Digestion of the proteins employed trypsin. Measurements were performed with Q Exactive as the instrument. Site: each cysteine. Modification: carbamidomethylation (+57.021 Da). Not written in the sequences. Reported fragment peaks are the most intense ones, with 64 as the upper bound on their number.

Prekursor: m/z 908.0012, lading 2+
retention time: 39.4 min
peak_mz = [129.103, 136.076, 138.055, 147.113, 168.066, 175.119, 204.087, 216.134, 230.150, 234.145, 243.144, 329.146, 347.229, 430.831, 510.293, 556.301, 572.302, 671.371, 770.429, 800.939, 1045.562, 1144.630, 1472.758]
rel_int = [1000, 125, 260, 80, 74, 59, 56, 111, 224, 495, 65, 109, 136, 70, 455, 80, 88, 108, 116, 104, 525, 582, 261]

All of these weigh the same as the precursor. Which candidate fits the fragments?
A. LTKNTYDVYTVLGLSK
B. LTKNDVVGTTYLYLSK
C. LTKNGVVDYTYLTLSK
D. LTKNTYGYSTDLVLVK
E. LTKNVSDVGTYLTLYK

The answer is LTKNDVVGTTYLYLSK, option B. Matched ions (b and y): 5 for A, 11 for B, 5 for C, 3 for D and 3 for E.

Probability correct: 0.99
Marked peaks: y1 147.113, y2 234.145, y3 347.229, y4 510.293, y9 1045.562, y10 1144.630, y13 1472.758, y14(2+) 800.939, b5 572.302, b6 671.371, b7 770.429, y1-18 129.103, y2-18 216.134, int TK 230.150, int KN 243.144, int NDV 329.146, imm. Y 136.076